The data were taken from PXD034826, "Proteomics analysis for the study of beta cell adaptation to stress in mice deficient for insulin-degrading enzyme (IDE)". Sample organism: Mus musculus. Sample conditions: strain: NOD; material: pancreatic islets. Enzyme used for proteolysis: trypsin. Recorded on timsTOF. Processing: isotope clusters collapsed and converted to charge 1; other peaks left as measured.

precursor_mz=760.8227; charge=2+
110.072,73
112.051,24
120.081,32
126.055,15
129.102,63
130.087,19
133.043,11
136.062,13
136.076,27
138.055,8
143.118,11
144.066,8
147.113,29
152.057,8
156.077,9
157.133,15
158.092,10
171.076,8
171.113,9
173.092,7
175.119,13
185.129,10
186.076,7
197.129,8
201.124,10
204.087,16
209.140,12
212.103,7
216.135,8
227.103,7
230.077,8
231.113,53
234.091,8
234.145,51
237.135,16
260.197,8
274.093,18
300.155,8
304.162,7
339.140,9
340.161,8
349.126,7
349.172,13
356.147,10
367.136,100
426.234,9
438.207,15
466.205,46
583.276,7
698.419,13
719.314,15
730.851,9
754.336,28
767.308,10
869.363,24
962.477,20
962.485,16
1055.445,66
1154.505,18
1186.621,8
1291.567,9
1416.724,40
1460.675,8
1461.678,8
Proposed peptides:
* (+57.02)-GDHVWDGNSFDSK, likely, 70%
Observed mass: 1519.631 Da
Matched peaks:
110.072  imm(H)
120.081  imm(F)
129.102  y1-H2O
130.087  y1-NH3
147.113  y1
209.140  internal-HV-CO
216.135  y2-H2O
230.077  b2
234.145  y2
237.135  internal-HV
339.140  a3
349.126  b3-H2O
349.172  y3
367.136  b3
438.207  a4
466.205  b4
583.276  y5
754.336  y7
767.308  b6
869.363  y8
1055.445  y9
1154.505  y10
1291.567  y11